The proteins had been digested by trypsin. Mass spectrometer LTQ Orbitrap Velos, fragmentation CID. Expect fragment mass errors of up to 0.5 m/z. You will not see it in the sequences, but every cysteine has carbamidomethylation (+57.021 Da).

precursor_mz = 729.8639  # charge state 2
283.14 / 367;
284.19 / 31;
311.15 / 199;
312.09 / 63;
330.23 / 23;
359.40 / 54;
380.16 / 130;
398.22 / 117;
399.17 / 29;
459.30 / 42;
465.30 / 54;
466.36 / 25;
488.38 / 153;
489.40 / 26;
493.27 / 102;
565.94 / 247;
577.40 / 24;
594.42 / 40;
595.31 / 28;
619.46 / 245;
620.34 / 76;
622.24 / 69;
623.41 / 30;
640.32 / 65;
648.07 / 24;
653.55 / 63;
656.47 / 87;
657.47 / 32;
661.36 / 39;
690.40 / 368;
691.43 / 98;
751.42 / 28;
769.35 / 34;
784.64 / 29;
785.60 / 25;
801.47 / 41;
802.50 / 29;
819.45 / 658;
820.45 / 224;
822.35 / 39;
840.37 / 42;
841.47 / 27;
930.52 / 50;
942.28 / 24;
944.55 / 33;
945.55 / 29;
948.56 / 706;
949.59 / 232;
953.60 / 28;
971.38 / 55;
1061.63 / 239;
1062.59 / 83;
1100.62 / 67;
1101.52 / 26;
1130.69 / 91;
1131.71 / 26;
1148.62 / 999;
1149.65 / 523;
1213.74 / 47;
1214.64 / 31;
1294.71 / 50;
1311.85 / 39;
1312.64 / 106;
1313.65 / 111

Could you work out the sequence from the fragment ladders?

A precursor at m/z 729.8639 with charge 2+ means a neutral mass of 1457.713 Da.

With water plus a proton (19.018) as the starting point, the y ladder from the C-terminus reads:
y? 359.40: +340.38 = an unread stretch
y? 488.38: +128.98 = E
y? 619.46: +131.08 = M
y? 690.40: +70.94 = A
y? 819.45: +129.05 = E
y? 948.56: +129.11 = E
y? 1061.63: +113.07 = L/I
y? 1148.62: +86.99 = S
Going from the last y ion to the whole peptide (MH+): 310.10 = a gap that could be F + Y, or M(+15.99) + Y

b ions read from the N-terminal end; the starting point is a proton (1.007):
b2 311.15: +310.14 = a gap that could be F + Y, or M(+15.99) + Y
b3 398.22: +87.07 = S
b5 640.32: +242.10 = a gap that could be E + L/I, or K/Q + N
b6 769.35: +129.03 = E
b7 840.37: +71.02 = A
b8 971.38: +131.01 = M
b9 1100.62: +129.24 = E
b10 1213.74: +113.12 = L/I
b11 1312.64: +98.90 = V
Spacing between the final b ion and MH+ minus water: 128.07 = K/Q

These singly charged ions give only part of the sequence: {310.14}SLEEAMELV(K/Q). Leu and Ile weigh the same, so both are written L.

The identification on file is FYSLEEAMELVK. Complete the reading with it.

Gap 310.14 -> FY (310.132)
The whole peptide comes to 1457.711 Da, against 1457.713 measured.

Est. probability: 99%
Assigned peaks: [(283.14, "a2"), (311.15, "b2"), (359.40, "y3"), (380.16, "b3-18"), (398.22, "b3"), (399.17, "b3 13C"), (488.38, "y4"), (489.40, "y4 13C"), (493.27, "b4-18"), (565.94, "y10-18^2+"), (619.46, "y5"), (620.34, "y5 13C"), (622.24, "b5-18"), (623.41, "b5-18 13C"), (640.32, "b5"), (656.47, "y11^2+"), (690.40, "y6"), (691.43, "y6 13C"), (751.42, "b6-18"), (769.35, "b6"), (801.47, "y7-18"), (819.45, "y7"), (820.45, "y7 13C"), (822.35, "b7-18"), (840.37, "b7"), (841.47, "b7 13C"), (930.52, "y8-18"), (948.56, "y8"), (949.59, "y8 13C"), (953.60, "b8-18"), (971.38, "b8"), (1061.63, "y9"), (1062.59, "y9 13C"), (1100.62, "b9"), (1101.52, "b9 13C"), (1130.69, "y10-18"), (1131.71, "y10-18 13C"), (1148.62, "y10"), (1149.65, "y10 13C"), (1213.74, "b10"), (1214.64, "b10 13C"), (1312.64, "b11")]